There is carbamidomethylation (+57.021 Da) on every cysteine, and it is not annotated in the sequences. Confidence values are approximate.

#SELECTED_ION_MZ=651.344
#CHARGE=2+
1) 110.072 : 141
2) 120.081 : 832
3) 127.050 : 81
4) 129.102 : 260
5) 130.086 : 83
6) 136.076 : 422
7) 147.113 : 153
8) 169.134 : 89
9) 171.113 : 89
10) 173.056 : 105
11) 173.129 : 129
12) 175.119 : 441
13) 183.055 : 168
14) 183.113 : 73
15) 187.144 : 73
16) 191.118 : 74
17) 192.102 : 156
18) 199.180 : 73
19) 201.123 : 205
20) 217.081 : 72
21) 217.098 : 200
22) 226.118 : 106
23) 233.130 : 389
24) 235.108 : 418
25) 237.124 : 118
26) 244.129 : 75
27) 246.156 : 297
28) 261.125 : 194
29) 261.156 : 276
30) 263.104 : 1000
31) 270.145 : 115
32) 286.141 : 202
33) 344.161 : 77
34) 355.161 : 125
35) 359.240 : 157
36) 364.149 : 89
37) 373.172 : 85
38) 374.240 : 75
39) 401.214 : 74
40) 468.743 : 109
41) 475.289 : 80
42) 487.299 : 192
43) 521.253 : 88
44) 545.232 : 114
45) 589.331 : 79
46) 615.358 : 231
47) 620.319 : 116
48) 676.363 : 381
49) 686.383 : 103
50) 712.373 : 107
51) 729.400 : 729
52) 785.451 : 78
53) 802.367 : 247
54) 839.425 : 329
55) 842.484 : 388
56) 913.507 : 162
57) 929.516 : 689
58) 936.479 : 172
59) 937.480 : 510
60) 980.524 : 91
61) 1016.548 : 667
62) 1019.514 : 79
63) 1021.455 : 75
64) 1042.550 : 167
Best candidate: GDLSSLNQQIAR
Estimated confidence: very strong, 99%
Modified residues: none
Monoisotopic mass: 1300.6735 Da
Explained intensity: 32%
Cleavages seen: 10 of 11
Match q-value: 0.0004
Residues whose order the peaks leave open: G1-D2
Labelled peaks:
- 175.119: y1
- 246.156: y2
- 359.240: y3
- 487.299: y4
- 615.358: y5
- 729.400: y6
- 842.484: y7
- 929.516: y8
- 1016.548: y9
- 173.056: b2
- 286.141: b3
- 373.172: b4
- 712.373: y6-NH3
- 355.161: b4-H2O

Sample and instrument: Organisms in this study: Spodoptera frugiperda and Trichoplusia ni. Recorded for this sample: strain: Sf21; material: cells; extract: tryptic peptides, high pH reversed-phase prefractionated; method: MaxQuant Andromeda peak list, HCD FTMS. The protease here was trypsin. Fragment peaks have been charge-reduced to 1+ wherever their charge could be determined.